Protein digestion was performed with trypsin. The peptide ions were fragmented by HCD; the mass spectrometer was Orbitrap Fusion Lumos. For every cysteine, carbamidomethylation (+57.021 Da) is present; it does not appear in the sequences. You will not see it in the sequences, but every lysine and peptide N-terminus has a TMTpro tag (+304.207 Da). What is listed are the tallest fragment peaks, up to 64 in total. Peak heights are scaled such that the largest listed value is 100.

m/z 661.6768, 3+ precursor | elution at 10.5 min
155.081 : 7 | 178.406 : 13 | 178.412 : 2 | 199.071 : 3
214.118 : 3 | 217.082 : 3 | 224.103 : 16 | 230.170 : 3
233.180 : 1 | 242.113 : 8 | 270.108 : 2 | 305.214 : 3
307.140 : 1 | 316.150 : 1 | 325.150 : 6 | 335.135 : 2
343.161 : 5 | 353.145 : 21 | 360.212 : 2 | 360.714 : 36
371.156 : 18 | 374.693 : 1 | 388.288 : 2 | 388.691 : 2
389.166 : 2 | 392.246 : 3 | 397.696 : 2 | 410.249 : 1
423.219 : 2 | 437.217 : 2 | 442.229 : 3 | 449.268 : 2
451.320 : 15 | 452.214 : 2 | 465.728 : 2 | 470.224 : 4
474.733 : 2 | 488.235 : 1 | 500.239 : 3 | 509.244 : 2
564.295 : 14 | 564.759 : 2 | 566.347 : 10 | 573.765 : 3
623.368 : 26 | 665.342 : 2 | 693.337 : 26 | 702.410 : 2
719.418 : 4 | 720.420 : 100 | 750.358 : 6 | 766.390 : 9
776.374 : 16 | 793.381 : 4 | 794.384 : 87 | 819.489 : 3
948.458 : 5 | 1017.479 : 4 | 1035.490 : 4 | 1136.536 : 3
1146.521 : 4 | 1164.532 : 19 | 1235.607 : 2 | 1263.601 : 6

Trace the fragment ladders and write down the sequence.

Taking the precursor at m/z 661.6768 with its charge of 3+, we get a neutral mass of 1982.009 Da.

y fragments, read from the C-terminus, starting with one water and one proton (19.018):
y1 451.320: +432.302 = K(+304.21)
y2 566.347: +115.027 = D
y3 623.368: +57.021 = G
y4 720.420: +97.052 = P
y5 819.489: +99.069 = V
Between the last y ion and the whole peptide (MH+): 1163.53 = an unassigned stretch

For the b series, read from the N-terminus and start from a proton (1.007):
b1 392.246: +391.239 = S with the terminal +304.21
b2 449.268: +57.022 = G
b3 564.295: +115.027 = D
b4 693.337: +129.042 = E
b5 794.384: +101.047 = T
b7 948.458: +154.074 = a mass that would fit G + P
b8 1035.490: +87.032 = S
b9 1164.532: +129.042 = E
b10 1263.601: +99.069 = V

These steps get as far as SGDET[154.074 Da]SEVPGDK, leaving the gaps open.

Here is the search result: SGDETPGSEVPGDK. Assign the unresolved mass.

154.074 Da is PG, whose residues add up to 154.074.
The peptide's calculated mass is 1982.009 Da.

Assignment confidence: very high, 99%
Identified fragments: int(PG) = 155.081, int(SE-H2O) = 199.071, int(SE) = 217.082, int(PGS-H2O) = 224.103, int(PGS) = 242.113, int(PGD) = 270.108, cleaved tag = 305.214, int(SEV) = 316.150, int(TPGS) = 343.161, y4++ = 360.714, int(PGSE) = 371.156, b1 = 392.246, y5++ = 410.249, b2 = 449.268, y1 = 451.320, int(PGSEV) = 470.224, b3 = 564.295, y2 = 566.347, y3 = 623.368, a4 = 665.342, b4 = 693.337, y4-H2O = 702.410, y4 = 720.420, a5 = 766.390, b5-H2O = 776.374, b5 = 794.384, y5 = 819.489, b7 = 948.458, b8-H2O = 1017.479, b8 = 1035.490, a9 = 1136.536, b9-H2O = 1146.521, b9 = 1164.532, a10 = 1235.607, b10 = 1263.601